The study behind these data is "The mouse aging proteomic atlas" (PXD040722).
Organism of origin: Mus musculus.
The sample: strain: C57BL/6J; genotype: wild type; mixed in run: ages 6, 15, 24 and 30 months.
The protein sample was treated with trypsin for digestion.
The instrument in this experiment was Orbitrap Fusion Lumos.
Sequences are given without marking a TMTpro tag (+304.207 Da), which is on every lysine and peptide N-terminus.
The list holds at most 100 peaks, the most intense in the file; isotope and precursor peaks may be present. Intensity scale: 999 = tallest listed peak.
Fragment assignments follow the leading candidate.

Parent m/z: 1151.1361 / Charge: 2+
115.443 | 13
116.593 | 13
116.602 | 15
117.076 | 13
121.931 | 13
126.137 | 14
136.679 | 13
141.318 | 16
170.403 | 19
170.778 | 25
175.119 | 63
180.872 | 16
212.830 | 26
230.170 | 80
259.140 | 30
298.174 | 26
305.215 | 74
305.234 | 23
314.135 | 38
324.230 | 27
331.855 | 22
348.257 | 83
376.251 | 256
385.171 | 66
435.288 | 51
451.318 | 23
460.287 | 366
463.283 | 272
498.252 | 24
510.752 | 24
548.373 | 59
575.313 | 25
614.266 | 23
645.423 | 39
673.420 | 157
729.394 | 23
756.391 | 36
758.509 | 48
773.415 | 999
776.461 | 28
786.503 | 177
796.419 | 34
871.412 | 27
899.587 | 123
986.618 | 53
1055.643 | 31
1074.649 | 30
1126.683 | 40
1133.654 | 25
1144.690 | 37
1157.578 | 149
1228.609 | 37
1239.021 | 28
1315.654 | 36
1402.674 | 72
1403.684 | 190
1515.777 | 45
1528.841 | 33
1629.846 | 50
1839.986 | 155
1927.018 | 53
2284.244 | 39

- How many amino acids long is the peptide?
  20 residues in total.

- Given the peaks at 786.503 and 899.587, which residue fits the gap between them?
  Measured gap 113.084 versus residue mass 113.084: a match to leucine or isoleucine (L/I).

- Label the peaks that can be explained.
  - 126.137: reporter ion
- 175.119: y1
- 259.140: y2-NH3
- 298.174: int. SPL
- 305.215: intact tag
- 314.135: int. TDP
- 324.230: int. PLL
- 348.257: a1
- 376.251: b1
- 385.171: int. PATD
- 435.288: a2
- 460.287: y4
- 463.283: b2
- 498.252: int. PTDAI
- 575.313: y5
- 645.423: a4
- 673.420: b4
- 756.391: y7-NH3
- 758.509: a5
- 773.415: y7
- 786.503: b5
- 871.412: y8-NH3
- 899.587: b6
- 986.618: b7
- 1055.643: b8-H2O
- 1126.683: b9-H2O
- 1144.690: b9
- 1157.578: y11
- 1228.609: y12
- 1315.654: y13
- 1402.674: y14
- 1528.841: b13

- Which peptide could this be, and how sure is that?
  ASPLLLSSAPATDPTDAITR
Match probability: 99%
Also possible: none close